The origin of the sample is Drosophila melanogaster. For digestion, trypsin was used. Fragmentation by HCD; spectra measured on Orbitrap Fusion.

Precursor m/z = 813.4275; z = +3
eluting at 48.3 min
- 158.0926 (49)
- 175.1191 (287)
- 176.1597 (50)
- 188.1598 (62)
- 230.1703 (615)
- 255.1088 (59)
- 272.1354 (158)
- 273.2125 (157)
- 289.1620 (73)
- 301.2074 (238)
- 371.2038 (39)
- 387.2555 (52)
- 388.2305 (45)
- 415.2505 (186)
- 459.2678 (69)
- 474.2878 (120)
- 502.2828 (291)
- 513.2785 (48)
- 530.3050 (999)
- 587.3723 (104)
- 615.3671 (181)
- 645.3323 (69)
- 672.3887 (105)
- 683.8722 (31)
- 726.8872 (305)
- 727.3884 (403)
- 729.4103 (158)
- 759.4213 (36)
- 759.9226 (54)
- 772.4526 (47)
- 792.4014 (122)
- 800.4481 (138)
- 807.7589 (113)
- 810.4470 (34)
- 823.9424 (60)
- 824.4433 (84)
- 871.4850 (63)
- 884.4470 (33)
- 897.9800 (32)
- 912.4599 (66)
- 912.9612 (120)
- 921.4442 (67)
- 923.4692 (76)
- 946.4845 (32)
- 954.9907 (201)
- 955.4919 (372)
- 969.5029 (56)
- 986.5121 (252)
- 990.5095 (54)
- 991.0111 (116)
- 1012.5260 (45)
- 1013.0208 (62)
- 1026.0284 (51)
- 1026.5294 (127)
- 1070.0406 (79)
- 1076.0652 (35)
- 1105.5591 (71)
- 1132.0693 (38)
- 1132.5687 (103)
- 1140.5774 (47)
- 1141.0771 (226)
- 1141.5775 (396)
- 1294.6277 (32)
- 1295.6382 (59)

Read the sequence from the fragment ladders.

The precursor, m/z 813.4275 with charge state 3+, has neutral mass 2437.261 Da.

y series, read from the C-terminus, starting from water plus a proton (19.018):
y1 175.1191: +156.1013 = R
y2 289.1620: +114.0429 = N
y3 388.2305: +99.0685 = V
y4 459.2678: +71.0373 = A
y5 530.3050: +71.0372 = A
y6 645.3323: +115.0273 = D
y7 792.4014: +147.0691 = F
y8 921.4442: +129.0428 = E
The whole peptide (MH+) lies 1516.82 above the last y ion, matching residues left unassigned

b ladder, starting at 1.007 for a proton, read from the N-terminus:
b1 301.2074: +300.2001 = A with the terminal +229.16
b2 415.2505: +114.0431 = N
b3 502.2828: +87.0323 = S
b4 615.3671: +113.0843 = L/I
b5 672.3887: +57.0216 = G
b6 729.4103: +57.0216 = G
b7 800.4481: +71.0378 = A
b8 871.4850: +71.0369 = A
b9 986.5121: +115.0271 = D

Joining the ladders at b 986.5121 and y 921.4442: 531.32 = residues left unassigned

That gives [TMT6plex]-ANSLGGAAD[531.32]EFDAAVNR; these steps do not settle the rest. L stands for leucine or isoleucine, which have the same mass.

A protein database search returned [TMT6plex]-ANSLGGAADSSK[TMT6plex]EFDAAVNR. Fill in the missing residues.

SSK[TMT6plex] weighs 531.322, for the gap of 531.32.
Total: 2437.260 Da calculated, 2437.261 Da from the precursor.

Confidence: confident, 99%
Matched peaks: y1 at 175.1191; y2 at 289.1620; y3 at 388.2305; y4 at 459.2678; y5 at 530.3050; y6 at 645.3323; y7 at 792.4014; y8 at 921.4442; y11^2+ at 726.8872; y16^2+ at 912.4599; y18^2+ at 1012.5260; b1 at 301.2074; b2 at 415.2505; b3 at 502.2828; b4 at 615.3671; b5 at 672.3887; b6 at 729.4103; b7 at 800.4481; b8 at 871.4850; b9 at 986.5121; b12^2+ at 759.4213; b13^2+ at 823.9424; b15^2+ at 954.9907; b16^2+ at 990.5095; b17^2+ at 1026.0284; y1-NH3 at 158.0926; y2-NH3 at 272.1354; y3-NH3 at 371.2038; y5-NH3 at 513.2785; b15-NH3^2+ at 946.4845; a1 at 273.2125; a2 at 387.2555; a3 at 474.2878; a4 at 587.3723; a7 at 772.4526; precursor-NH3^3+ at 807.7589; cleaved tag at 230.1703; y11^2+ 13C at 727.3884; b12^2+ 13C at 759.9226; b13^2+ 13C at 824.4433; y16^2+ 13C at 912.9612; b15^2+ 13C at 955.4919; b16^2+ 13C at 991.0111; y18^2+ 13C at 1013.0208